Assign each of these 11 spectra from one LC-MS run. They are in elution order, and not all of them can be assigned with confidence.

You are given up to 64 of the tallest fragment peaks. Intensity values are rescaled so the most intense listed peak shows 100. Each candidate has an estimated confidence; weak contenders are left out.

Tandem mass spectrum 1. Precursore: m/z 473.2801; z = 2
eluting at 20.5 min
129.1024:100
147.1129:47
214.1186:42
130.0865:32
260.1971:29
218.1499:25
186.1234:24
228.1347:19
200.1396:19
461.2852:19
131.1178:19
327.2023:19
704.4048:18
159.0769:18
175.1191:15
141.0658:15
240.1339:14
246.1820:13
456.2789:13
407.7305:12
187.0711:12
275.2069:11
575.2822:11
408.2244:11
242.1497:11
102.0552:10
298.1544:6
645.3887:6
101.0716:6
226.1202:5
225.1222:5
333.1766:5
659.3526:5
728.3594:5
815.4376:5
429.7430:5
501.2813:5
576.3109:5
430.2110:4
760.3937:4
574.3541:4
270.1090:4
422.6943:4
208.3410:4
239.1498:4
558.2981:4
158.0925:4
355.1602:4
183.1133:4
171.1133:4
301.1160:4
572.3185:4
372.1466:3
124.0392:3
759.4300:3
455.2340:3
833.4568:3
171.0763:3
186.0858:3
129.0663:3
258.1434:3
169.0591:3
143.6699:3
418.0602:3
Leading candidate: IQKDWKK
Certainty: probable
Modifications: none
Precursor error: +1.4 ppm
Ion assignments: 129.1024 y1-H2O; 147.1129 y1; 130.0865 y1-NH3; 461.2852 y3; 704.4048 y5; 407.7305 y6-H2O++; 275.2069 y2; 408.2244 y6-NH3++; 242.1497 b2; 101.0716 imm(Q); 225.1222 b2-NH3; 815.4376 y6-NH3; 576.3109 y4; 558.2981 y4-H2O
Looks chimeric with: GENALKDAK (2+), giving 187.0711 b2; 218.1499 y2; 301.1160 b3; 333.1766 y3; 574.3541 y5; 645.3887 y6; 728.3594 b7; 759.4300 y7

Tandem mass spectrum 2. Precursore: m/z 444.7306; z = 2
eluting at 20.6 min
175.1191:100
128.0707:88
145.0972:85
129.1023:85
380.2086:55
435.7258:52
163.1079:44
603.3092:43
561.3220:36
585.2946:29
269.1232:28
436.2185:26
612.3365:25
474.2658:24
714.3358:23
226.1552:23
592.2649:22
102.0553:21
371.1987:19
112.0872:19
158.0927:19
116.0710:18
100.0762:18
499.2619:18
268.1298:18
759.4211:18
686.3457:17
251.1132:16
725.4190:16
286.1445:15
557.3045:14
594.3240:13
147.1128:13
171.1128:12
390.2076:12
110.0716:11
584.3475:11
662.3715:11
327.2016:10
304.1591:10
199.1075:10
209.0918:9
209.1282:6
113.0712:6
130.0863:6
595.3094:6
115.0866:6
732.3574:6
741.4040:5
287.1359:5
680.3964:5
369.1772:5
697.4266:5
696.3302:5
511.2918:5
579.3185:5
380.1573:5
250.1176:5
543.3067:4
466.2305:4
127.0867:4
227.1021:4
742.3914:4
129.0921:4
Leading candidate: EREGLER
Certainty: likely
Ion assignments: 175.1191 y1; 380.2086 y6++; 435.7258 parent-H2O++; 603.3092 y5; 585.2946 b5; 269.1232 b2-NH3; 436.2185 parent-NH3++; 474.2658 y4; 714.3358 b6; 102.0553 a1; 371.1987 y6-H2O++; 112.0872 imm(R-NH3); 158.0927 y1-NH3; 759.4211 y6; 686.3457 a6; 557.3045 a5; 304.1591 y2; 741.4040 y6-H2O; 287.1359 y2-NH3; 696.3302 b6-H2O; 742.3914 y6-NH3

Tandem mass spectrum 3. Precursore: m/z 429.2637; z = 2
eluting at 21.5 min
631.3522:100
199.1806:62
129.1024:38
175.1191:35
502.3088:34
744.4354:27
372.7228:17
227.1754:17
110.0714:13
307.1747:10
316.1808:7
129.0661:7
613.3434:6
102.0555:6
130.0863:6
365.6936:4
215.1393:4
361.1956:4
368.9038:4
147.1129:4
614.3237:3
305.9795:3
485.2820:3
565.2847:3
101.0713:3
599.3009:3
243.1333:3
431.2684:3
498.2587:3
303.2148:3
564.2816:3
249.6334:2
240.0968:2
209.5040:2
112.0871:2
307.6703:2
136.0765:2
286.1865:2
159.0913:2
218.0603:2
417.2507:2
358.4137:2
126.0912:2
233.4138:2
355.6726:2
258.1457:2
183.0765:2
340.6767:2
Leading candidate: IIEAQRK
Certainty: likely
Could also be: LLEAQKR - unlikely
Ion assignments under the best match: 631.3522 y5; 199.1806 a2; 129.1024 y1-H2O; 502.3088 y4; 744.4354 y6; 372.7228 y6++; 227.1754 b2; 307.1747 y5-H2O++; 316.1808 y5++; 613.3434 y5-H2O; 102.0555 imm(E); 130.0863 y1-NH3; 215.1393 int(IE-CO); 147.1129 y1; 614.3237 y5-NH3; 485.2820 y4-NH3; 101.0713 imm(Q); 243.1333 int(IE); 431.2684 y3; 303.2148 y2; 112.0871 imm(R-NH3); 307.6703 y5-NH3++; 286.1865 y2-NH3

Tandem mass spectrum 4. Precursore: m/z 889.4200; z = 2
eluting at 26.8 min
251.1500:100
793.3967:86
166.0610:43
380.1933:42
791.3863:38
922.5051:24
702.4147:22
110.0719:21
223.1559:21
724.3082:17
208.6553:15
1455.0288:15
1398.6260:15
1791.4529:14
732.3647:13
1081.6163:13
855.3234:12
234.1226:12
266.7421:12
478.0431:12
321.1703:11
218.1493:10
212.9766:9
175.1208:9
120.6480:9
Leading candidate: no peptide assigned

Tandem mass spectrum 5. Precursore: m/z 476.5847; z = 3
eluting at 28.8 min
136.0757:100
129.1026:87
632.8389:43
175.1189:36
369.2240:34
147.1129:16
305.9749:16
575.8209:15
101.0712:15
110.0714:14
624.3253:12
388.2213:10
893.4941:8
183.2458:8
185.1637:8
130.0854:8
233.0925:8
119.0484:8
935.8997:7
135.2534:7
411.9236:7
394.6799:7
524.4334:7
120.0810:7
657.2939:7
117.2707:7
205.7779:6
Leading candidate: YNTRPLGQEPPR
Certainty: probable
Modifications: none
Precursor error: +0.4 ppm
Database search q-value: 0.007
From protein: Latent-transforming growth factor beta-binding protein 4 (LTBP4, Q8N2S1)
Ion assignments: 136.0757 imm(Y); 632.8389 y11++; 175.1189 y1; 369.2240 y3; 575.8209 y10++; 101.0712 imm(Q); 624.3253 y11-NH3++; 893.4941 y8

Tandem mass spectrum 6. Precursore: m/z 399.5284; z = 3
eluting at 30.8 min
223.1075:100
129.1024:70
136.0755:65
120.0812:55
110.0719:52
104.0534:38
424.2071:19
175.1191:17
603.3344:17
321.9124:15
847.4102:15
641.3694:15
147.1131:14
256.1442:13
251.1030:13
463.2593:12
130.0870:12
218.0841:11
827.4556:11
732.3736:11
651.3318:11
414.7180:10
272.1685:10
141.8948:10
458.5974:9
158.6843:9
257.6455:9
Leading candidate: VSYDEWNRK
Certainty: probable
Modifications: none
Precursor error: +1.0 ppm
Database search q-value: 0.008
From protein: Glycogen debranching enzyme (AGL, P35573)
Ion assignments: 129.1024 y1-H2O; 136.0755 imm(Y); 424.2071 y6++; 603.3344 y4; 847.4102 y6; 147.1131 y1; 130.0870 y1-NH3; 732.3736 y5

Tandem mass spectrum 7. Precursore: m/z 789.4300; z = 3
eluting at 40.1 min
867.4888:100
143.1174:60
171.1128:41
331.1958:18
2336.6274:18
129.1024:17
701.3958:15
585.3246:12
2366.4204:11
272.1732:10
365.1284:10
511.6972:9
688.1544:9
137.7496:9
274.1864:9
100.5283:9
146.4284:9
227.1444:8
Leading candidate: not identified

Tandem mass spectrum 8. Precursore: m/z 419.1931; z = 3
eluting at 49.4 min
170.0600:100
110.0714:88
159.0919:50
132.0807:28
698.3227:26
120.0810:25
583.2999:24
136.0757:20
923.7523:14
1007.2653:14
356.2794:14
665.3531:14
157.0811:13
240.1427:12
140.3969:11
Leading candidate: WAYHDFFNR
Certainty: probable
Modifications: none
Precursor error: +0.3 ppm
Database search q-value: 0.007
From protein: Unconventional myosin-Vb (MYO5B, Q9ULV0)
Ion assignments: 110.0714 imm(H); 159.0919 imm(W); 698.3227 y5; 120.0810 imm(F); 583.2999 y4; 136.0757 imm(Y)

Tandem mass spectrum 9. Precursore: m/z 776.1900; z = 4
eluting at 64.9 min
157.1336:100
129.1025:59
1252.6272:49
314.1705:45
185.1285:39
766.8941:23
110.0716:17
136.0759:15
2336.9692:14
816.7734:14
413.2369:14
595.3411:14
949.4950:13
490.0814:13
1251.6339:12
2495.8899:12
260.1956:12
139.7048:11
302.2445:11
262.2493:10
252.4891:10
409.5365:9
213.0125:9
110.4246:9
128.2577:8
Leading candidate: unassigned

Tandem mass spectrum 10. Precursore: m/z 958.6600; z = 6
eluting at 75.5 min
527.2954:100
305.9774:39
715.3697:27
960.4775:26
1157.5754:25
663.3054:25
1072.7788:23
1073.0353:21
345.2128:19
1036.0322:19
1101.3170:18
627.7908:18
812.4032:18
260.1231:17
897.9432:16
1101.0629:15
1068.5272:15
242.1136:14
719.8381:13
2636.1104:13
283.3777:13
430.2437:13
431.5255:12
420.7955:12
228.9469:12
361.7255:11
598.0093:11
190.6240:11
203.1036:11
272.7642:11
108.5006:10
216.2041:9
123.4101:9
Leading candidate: unidentified

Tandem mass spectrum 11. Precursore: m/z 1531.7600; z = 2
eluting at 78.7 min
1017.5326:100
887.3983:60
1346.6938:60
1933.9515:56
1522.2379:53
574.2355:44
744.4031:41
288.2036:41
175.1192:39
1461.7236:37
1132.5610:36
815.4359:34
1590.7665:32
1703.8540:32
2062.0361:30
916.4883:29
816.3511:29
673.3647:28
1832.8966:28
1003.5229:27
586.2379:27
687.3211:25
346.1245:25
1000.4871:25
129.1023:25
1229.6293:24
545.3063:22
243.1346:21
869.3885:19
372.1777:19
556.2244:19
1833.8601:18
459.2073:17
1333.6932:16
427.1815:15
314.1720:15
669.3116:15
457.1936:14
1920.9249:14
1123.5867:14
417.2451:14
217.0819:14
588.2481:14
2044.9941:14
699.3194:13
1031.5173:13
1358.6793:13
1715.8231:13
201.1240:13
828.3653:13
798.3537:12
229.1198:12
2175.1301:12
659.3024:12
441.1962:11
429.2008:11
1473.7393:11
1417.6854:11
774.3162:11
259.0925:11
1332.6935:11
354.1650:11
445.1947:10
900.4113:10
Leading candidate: KEGPIPPDAQNPDMSFFKMLFLPESAR
Certainty: possible
Ion assignments: 175.1192 y1; 1703.8540 y14; 1000.4871 b18++

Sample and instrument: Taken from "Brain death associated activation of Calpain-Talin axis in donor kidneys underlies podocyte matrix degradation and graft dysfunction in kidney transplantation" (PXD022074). The sample originates from Homo sapiens. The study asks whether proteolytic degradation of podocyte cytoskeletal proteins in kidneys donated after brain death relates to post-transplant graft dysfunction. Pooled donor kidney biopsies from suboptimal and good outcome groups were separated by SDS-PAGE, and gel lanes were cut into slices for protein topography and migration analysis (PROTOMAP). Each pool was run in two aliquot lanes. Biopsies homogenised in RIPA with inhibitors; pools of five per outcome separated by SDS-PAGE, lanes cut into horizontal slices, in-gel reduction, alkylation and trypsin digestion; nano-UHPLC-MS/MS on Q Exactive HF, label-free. Recorded for this sample: run type: fraction series; material: kidney cortex biopsy, pooled; fraction: gel slice 05. Peptides were produced with trypsin as the protease. Instrument used: Q Exactive HF.